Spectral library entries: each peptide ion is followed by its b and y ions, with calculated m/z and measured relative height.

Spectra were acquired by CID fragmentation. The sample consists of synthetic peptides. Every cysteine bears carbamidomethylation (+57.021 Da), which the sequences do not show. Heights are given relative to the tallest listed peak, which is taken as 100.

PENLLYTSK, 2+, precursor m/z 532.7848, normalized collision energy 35
227.103 29 b2
234.145 7 y2
335.193 17 y3
341.146 27 b3
362.716 1 y6^2
419.737 2 y7^2
454.230 18 b4
484.258 3 y8^2
498.256 44 y4
567.314 13 b5
611.340 45 y5
724.424 22 y6
730.377 9 b6
831.425 2 b7
838.467 100 y7
918.457 5 b8
967.509 25 y8

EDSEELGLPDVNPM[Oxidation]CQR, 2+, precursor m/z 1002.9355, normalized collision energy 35
703.278 3 b6
707.296 15 y5
708.342 5 y12^2
760.300 4 b7
772.863 1 y13^2
821.339 17 y6
837.385 4 y14^2
873.384 36 b8
880.901 1 y15^2
920.408 4 y7
938.414 1 y16^2
970.436 1 b9
1035.435 1 y8
1085.463 1 b10
1132.487 100 y9
1184.532 8 b11
1245.571 5 y10
1298.575 7 b12
1302.593 14 y11
1415.677 3 y12

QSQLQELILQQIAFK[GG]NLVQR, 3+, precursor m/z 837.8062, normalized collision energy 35
258.169 1 y4^2
303.178 18 y2
315.190 1 y5^2
344.156 3 b3
402.246 33 y3
436.259 11 y6^2
457.241 6 b4
509.793 26 y7^2
515.330 15 y4
545.312 34 y8^2
585.299 6 b5
601.854 15 y9^2
629.373 55 y5
665.883 17 y10^2
714.342 6 b6
729.912 21 y11^2
786.454 71 y12^2
827.426 9 b7
842.996 8 y13^2
871.511 32 y6
899.539 33 y14^2
940.510 11 b8
942.023 6 b15^2
964.060 56 y15^2
999.044 2 b16^2
1018.579 38 y7
1028.089 100 y16^2
1053.594 6 b9
1055.586 7 b17^2
1084.631 48 y17^2
1089.616 51 y8
1105.121 6 b18^2
1148.660 32 y18^2
1169.150 2 b19^2
1181.652 3 b10
1192.176 8 y19^2
1202.700 13 y9
1309.711 3 b11
1330.759 8 y10
1422.795 1 b12
1458.818 3 y11
1493.832 3 b13
1571.902 2 y12

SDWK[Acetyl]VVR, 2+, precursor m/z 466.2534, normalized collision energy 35
175.119 20 y1
203.066 8 b2
274.187 23 y2
365.224 100 y5^2
373.256 31 y3
389.146 9 b3
422.737 5 y6^2
543.361 31 y4
559.251 15 b4
658.320 17 b5
729.441 30 y5
757.388 19 b6

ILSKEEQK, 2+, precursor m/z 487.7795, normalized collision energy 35
147.113 2 y1
227.175 15 b2
275.171 14 y2
314.207 3 b3
374.695 28 y6^2
404.214 3 y3
414.727 1 b7^2
431.237 32 y7^2
442.302 3 b4
533.257 10 y4
571.345 4 b5
661.352 7 y5
700.388 30 b6
748.384 100 y6
828.446 9 b7
861.468 8 y7

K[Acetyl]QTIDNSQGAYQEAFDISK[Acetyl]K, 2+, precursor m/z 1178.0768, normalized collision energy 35
400.219 9 b3
404.250 42 y3
513.303 9 b4
517.334 32 y4
624.796 1 b11^2
628.330 18 b5
632.361 47 y5
742.373 8 b6
753.347 3 b13^2
763.878 1 y13^2
779.430 44 y6
788.866 2 b14^2
807.394 2 y14^2
829.405 7 b7
850.467 58 y7
862.400 2 b15^2
864.415 2 y15^2
919.913 2 b16^2
921.929 12 y16^2
957.464 12 b8
976.455 2 b17^2
978.471 2 y17^2
979.509 54 y8
1014.485 4 b9
1019.971 3 b18^2
1028.995 4 y18^2
1085.522 15 b10
1093.024 2 y19^2
1105.024 2 b19^2
1107.568 46 y9
1248.585 12 b11
1270.631 86 y10
1341.668 29 y11
1376.644 14 b12
1398.690 100 y12
1505.687 16 b13
1526.749 21 y13
1576.724 13 b14
1613.781 35 y14
1723.792 13 b15
1727.823 35 y15
1838.819 17 b16
1842.850 37 y16
1951.903 16 b17
1955.935 9 y17

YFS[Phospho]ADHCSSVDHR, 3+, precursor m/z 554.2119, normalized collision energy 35
175.119 5 y1
263.640 1 y4^2
307.156 1 y5^2
311.139 21 b2
312.178 71 y2
350.672 2 y6^2
401.134 3 b6^2
427.205 11 y3
430.688 9 y7^2
478.137 7 b3
481.149 12 b7^2
499.217 14 y8^2
524.665 5 b8^2
526.273 33 y4
592.249 19 y10^2
613.305 7 y5
617.715 13 b10^2
664.201 5 b5
675.748 100 y11^2
700.337 51 y6
743.758 2 b12^2
749.282 12 y12^2
801.260 4 b6
860.368 3 y7
961.291 2 b7

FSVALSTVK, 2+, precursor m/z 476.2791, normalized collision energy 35
147.113 2 y1
217.634 7 y4^2
235.108 35 b2
246.181 1 y2
334.176 7 b3
347.229 6 y3
359.229 9 y7^2
402.745 2 y8^2
405.213 13 b4
434.261 32 y4
518.297 7 b5
547.345 39 y5
605.329 3 b6
618.382 84 y6
717.451 100 y7
804.483 16 y8
805.445 8 b8

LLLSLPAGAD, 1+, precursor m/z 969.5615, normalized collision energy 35
427.292 3 b4
430.193 100 y5
540.376 8 b5
543.277 9 y6
630.309 8 y7
708.465 3 b7
743.393 8 y8
765.487 3 b8
836.524 10 b9

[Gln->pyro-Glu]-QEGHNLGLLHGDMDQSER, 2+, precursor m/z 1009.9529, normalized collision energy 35
391.194 3 y3
435.162 11 b4
519.252 40 y4
549.205 44 b5
634.279 15 y5
662.289 33 b6
719.311 42 b7
735.854 1 y13^2
765.320 55 y6
792.875 13 y14^2
814.860 5 b15^2
832.395 56 b8
858.376 1 b16^2
861.405 7 y15^2
880.346 13 y7
889.916 26 y16^2
922.897 2 b17^2
937.368 89 y8
945.479 42 b9
1074.427 100 y9
1082.538 36 b10
1139.559 7 b11
1187.511 62 y10
1254.586 33 b12
1300.595 27 y11
1357.616 59 y12
1385.627 5 b13
1470.701 21 y13
1500.654 38 b14
1584.744 9 y14
1628.712 4 b15
1844.787 6 b17